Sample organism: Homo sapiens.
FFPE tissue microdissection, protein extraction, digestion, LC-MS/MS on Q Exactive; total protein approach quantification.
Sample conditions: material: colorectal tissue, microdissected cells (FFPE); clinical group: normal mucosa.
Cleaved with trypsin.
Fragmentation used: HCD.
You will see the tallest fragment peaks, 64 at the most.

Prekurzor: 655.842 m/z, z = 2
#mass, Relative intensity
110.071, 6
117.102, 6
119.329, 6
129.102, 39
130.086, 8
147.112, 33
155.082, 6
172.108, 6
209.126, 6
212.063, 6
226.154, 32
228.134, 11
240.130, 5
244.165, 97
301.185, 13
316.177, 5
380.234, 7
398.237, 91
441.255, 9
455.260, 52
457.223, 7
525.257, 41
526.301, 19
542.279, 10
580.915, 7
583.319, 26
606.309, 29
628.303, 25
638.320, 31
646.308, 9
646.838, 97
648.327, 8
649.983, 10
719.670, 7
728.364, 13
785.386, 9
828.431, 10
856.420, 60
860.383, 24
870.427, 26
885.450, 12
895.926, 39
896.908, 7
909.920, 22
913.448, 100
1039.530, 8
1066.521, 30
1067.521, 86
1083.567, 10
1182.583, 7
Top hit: VQGRSEAGAGPGPK
Confidence: almost certain, 99%
Modified residues: none | Formula: C54H91N19O19 | Matched intensity: 80% | Cleavages seen: 10 of 13 | From protein: Immortalization up-regulated protein (IMUP, Q9GZP8) | Protein positions: 33-46 | Species: Homo sapiens | Order not fixed by the main ion series: G3-R4, S5-A7
Ion assignments: 147.112 is y1, 244.165 is y2, 301.185 is y3, 398.237 is y4, 455.260 is y5, 526.301 is y6, 583.319 is y7, 870.427 is y10, 1083.567 is y12, 542.279 is y12(2+), 606.309 is y13(2+), 228.134 is b2, 441.255 is b4, 728.364 is b7, 785.386 is b8, 856.420 is b9, 913.448 is b10, 457.223 is b10(2+), 1067.521 is b12, 129.102 is y1-H2O, 130.086 is y1-NH3, 226.154 is y2-H2O, 1066.521 is y12-NH3, 525.257 is b12-H2O(2+), 828.431 is a9, 885.450 is a10, 1039.530 is a12, 646.838 is precursor-H2O(2+), 155.082 is internal GP